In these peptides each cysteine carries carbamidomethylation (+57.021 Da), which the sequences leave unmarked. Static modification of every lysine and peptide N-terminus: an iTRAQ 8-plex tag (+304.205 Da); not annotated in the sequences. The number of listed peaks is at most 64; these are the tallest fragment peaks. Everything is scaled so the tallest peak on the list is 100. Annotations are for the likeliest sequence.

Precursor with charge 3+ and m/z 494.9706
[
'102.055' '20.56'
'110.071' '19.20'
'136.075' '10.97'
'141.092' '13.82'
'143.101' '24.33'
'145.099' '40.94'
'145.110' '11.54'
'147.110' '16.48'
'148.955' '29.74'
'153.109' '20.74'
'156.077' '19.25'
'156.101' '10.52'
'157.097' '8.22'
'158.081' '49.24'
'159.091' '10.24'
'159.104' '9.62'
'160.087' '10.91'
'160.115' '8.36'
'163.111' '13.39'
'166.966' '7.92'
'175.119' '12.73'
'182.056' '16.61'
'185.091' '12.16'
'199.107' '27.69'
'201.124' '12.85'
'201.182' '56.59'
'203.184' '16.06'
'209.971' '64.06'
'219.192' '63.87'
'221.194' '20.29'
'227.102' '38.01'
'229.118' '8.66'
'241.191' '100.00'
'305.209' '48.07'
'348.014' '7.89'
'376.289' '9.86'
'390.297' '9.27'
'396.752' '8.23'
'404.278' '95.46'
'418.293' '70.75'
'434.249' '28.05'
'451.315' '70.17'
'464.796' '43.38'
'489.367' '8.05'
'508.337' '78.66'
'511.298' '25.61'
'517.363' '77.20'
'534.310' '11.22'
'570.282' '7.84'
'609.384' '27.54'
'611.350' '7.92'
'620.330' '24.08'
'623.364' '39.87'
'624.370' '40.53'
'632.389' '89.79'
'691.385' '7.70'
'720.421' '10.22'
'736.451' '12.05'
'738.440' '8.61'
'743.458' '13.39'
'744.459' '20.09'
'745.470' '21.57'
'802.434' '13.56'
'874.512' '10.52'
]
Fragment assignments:
102.055  Imm-E
305.209  tag ion
390.297  a_1
418.293  b_1
451.315  y_1
489.367  a_2
508.337  y_2
517.363  b_2
609.384  y_3
632.389  b_3
720.421  y_4-H2O
745.470  b_4
874.512  b_5
Leading candidate: IVDLETGK [99%]
Monoisotopic mass: 1481.8915 Da
Mass error: -1.0 ppm
Share of listed intensity explained: 31%
Source protein: Uncharacterized protein (C7M84_000768, A0A3R7MEQ1)
Protein positions: 293-300
Residues whose order the peaks leave open: none

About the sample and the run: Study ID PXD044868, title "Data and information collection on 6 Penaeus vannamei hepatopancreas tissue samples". Organism(s): Penaeus vannamei. Experimental condition: material: hepatopancreas; treatment: white spot syndrome virus infection; time: 12 h post infection. Protein digestion was performed with trypsin. Instrument used: Q Exactive HF.